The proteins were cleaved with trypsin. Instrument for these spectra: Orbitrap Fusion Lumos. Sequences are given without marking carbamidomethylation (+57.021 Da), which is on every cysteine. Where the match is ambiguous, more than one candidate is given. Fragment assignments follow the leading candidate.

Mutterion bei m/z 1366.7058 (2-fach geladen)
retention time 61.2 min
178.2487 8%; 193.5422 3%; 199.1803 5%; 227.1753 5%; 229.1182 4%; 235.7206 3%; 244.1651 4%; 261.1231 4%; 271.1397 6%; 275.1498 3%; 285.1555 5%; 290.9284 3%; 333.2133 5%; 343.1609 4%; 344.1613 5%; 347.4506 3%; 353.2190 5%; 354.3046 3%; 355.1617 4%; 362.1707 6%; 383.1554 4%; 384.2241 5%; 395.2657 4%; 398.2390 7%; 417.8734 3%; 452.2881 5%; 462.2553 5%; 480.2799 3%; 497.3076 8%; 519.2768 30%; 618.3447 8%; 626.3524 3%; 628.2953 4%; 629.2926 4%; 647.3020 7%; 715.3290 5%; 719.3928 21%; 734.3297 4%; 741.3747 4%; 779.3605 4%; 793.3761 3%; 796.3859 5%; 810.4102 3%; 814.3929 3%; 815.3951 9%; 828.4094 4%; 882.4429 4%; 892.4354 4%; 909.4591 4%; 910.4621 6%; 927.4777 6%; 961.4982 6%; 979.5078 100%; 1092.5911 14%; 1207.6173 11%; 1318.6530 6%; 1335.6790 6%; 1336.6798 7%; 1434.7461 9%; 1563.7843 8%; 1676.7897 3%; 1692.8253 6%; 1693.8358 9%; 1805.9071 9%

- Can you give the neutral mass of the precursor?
  Neutral mass = 2 × (m/z − 1.00728) = 2731.397 Da.

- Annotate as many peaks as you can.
  333.2133 -> y3, 462.2553 -> y4, 519.2768 -> y5, 618.3447 -> y6, 719.3928 -> y7, 979.5078 -> y9, 1092.5911 -> y10, 1207.6173 -> y11, 1335.6790 -> y12, 1434.7461 -> y13, 1563.7843 -> y14, 1692.8253 -> y15, 1805.9071 -> y16, 227.1753 -> b2, 398.2390 -> b4, 497.3076 -> b5, 626.3524 -> b6, 741.3747 -> b7, 828.4094 -> b8, 927.4777 -> b9, 961.4982 -> y9-H2O, 1318.6530 -> y12-NH3, 480.2799 -> b5-NH3, 909.4591 -> b9-H2O, 199.1803 -> a2, 229.1182 -> int VE, 261.1231 -> int PY, 271.1397 -> int GNV, 285.1555 -> int LGN, 343.1609 -> int NVE, 344.1613 -> int PYT-H2O, 362.1707 -> int PYT, 384.2241 -> int LGNV, 647.3020 -> int PYTVGE, 1336.6798 -> y12+i, 1693.8358 -> y15+i

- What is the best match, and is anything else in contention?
  LLGNVEDSVLEEVQDIPYTVGESVK
Confidence: 90%